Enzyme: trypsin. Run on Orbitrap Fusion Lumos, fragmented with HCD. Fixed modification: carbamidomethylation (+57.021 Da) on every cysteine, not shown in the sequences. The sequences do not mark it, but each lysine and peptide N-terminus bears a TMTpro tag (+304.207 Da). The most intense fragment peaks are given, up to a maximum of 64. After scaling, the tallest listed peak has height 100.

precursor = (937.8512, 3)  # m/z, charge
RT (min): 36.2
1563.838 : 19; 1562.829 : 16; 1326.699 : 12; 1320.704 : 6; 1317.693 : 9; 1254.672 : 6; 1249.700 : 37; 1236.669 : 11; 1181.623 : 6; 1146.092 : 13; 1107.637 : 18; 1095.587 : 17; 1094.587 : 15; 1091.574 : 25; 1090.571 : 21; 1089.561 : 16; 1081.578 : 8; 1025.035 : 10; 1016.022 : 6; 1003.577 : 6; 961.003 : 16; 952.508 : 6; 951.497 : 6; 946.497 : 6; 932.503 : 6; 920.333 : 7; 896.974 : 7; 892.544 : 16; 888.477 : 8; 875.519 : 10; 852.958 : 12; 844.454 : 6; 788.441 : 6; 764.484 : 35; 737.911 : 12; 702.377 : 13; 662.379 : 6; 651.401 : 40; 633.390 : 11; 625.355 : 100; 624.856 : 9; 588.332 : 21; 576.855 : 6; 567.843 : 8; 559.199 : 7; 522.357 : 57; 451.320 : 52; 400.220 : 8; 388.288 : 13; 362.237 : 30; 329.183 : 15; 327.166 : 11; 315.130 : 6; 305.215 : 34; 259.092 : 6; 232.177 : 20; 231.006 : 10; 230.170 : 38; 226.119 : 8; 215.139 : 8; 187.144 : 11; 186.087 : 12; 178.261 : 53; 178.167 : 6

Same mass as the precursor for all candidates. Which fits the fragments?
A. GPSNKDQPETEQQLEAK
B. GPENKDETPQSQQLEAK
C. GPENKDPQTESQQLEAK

Option C. Number of matched b and y ions: 6 for A, 14 for B and 17 for C.

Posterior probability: 0.99
Ions assigned: internal PQ = 226.119, cleaved tag = 305.215, internal PQT = 327.166, b1 = 362.237, y1 = 451.320, y2 = 522.357, b5^2 = 567.843, b3 = 588.332, b6^2 = 625.355, y3-H2O = 633.390, y3 = 651.401, internal NKD = 662.379, b4 = 702.377, b8^2 = 737.911, y4 = 764.484, b9^2 = 788.441, b10^2 = 852.958, y5-NH3 = 875.519, internal PENKD = 888.477, y5 = 892.544, b12-H2O^2 = 951.497, y6-NH3 = 1003.577, b13-NH3^2 = 1016.022, y7 = 1107.637, y8 = 1236.669, b6 = 1249.700, y9-NH3 = 1320.704, y11 = 1562.829, y11 isotope = 1563.838